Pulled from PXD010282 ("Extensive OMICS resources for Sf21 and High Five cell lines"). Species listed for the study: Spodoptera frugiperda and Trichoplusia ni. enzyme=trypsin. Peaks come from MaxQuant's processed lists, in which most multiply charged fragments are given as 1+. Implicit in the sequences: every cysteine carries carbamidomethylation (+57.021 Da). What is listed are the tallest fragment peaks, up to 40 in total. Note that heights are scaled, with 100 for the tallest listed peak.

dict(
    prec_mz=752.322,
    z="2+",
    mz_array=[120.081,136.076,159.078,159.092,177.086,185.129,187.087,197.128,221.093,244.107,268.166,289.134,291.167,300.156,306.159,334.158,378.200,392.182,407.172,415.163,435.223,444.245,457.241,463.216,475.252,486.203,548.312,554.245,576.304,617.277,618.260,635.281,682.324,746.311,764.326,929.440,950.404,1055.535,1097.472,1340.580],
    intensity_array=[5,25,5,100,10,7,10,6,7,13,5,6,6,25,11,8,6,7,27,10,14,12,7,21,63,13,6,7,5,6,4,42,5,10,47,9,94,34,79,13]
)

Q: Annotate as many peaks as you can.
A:
- imm(W), 159.092
- y8, 950.404
- y9, 1097.472
- y5, 475.252
- y7, 764.326
- y6, 635.281
- b3, 407.172
- imm(Y), 136.076
- y11, 1340.580
- internal GW, 244.107
- internal WF-CO, 306.159
- y7-H2O, 746.311
- internal WF, 334.158
- b4, 554.245
- y5-H2O, 457.241
- b2, 221.093
- y3, 291.167
- y6-H2O, 617.277
- y4, 378.200
- imm(F), 120.081
- y6-NH3, 618.260

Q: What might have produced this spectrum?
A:
1. YGWFWECPSGSK - confident, 99%

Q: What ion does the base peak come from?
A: m/z 159.092 is identified as imm(W), representing the immonium ion of tryptophan.

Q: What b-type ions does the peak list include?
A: b2, b3 and b4.